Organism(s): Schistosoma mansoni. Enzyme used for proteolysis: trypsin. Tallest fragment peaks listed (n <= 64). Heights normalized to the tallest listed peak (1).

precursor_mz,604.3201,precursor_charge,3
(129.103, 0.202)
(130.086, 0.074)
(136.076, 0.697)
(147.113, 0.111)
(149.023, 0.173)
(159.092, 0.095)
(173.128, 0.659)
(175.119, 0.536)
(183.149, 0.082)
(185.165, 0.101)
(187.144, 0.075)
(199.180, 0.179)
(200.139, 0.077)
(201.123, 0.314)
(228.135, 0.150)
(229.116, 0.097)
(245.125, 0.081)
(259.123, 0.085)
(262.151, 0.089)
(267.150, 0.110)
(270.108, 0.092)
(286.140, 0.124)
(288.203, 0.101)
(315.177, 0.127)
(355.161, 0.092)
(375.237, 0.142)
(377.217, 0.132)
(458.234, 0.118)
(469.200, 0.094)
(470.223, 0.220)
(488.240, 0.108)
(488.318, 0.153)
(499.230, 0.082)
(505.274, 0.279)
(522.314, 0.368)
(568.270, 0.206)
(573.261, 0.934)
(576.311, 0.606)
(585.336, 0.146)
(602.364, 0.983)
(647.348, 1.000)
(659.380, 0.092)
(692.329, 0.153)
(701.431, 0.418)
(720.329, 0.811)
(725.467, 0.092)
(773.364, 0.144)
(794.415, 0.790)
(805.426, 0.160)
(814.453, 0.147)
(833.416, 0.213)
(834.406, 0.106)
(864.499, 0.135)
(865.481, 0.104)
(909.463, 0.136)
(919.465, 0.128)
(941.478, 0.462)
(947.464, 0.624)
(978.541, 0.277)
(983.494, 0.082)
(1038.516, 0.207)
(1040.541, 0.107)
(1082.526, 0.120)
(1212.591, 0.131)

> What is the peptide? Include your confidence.
1. SRVDDFLNYVNLISR | 99%

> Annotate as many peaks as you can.
136.076 Imm-Y, 173.128 IS-CO internal, 175.119 y(1), 200.139 LN-CO internal, 201.123 IS internal, 228.135 LN internal, 245.125 y(2)-NH3, 262.151 y(2), 375.237 y(3), 458.234 b(4), 488.318 y(4), 573.261 b(5), 585.336 y(5)-NH3, 602.364 y(5), 701.431 y(6), 720.329 b(6), 805.426 a(7), 833.416 b(7), 864.499 y(7), 919.465 a(8), 947.464 b(8), 978.541 y(8)

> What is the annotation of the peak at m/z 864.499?
Peak at m/z 864.499, assigned y(7): the last 7 residues (YVNLISR), charge 1+.

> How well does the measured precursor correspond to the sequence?
The deviation from the calculated m/z of 604.3197 is +0.6 ppm.

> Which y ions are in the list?
y1, y2, y3, y4, y5, y6, y7 and y8.